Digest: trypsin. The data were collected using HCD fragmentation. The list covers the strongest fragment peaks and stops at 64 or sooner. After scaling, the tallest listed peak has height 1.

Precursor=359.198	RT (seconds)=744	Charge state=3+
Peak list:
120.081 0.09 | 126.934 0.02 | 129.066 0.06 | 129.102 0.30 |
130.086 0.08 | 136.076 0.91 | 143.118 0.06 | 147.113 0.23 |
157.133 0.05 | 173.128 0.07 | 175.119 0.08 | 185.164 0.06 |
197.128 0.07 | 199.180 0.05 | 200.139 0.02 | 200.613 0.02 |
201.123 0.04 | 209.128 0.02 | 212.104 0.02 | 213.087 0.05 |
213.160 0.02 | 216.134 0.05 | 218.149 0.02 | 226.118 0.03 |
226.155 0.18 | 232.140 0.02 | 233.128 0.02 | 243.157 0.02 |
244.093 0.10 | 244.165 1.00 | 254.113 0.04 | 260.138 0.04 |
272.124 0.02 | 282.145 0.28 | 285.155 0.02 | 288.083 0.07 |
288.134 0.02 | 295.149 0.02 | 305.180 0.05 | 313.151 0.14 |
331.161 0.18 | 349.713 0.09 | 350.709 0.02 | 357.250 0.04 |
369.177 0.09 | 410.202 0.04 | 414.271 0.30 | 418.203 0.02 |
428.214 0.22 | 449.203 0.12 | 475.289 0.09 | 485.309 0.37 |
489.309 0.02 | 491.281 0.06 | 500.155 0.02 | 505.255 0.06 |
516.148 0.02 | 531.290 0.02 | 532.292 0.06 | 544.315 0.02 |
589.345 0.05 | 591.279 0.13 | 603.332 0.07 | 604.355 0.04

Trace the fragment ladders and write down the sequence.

Neutral precursor mass: 1074.572 Da, from m/z 359.198 at charge 3+.

y series from the C-terminal end, starting value H2O + H+ (19.018):
y1 147.113: +128.095 = K
y2 244.165: +97.052 = P
y3 357.250: +113.085 = L/I
y4 414.271: +57.021 = G
y5 485.309: +71.038 = A
Going from the last y ion to the whole peptide (MH+): 590.27 = a gap of unknown composition

b series, read from the N-terminus, beginning at a proton (1.007):
b2 216.134: +215.127 = a gap that may be K + S (this step gives no order)
b3 331.161: +115.027 = D
b4 428.214: +97.053 = P
b5 591.279: +163.065 = Y

Putting the steps together: {215.127}DPYAGLPK. This is not a full sequence. Any L could be I.

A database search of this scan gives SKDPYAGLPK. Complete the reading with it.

SK accounts for the 215.127 gap (calc. 215.127).
Whole peptide: calculated 1074.571 Da, measured 1074.572.

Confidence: confident, 99%
Peaks accounted for: 129.066 is int. AG, 129.102 is y1-H2O, 130.086 is y1-NH3, 136.076 is Y immonium, 147.113 is y1, 213.087 is int. DP, 216.134 is b2, 226.155 is y2-H2O, 243.157 is y5^2, 244.165 is y2, 313.151 is b3-H2O, 331.161 is b3, 357.250 is y3, 410.202 is b4-H2O, 414.271 is y4, 428.214 is b4, 485.309 is y5, 591.279 is b5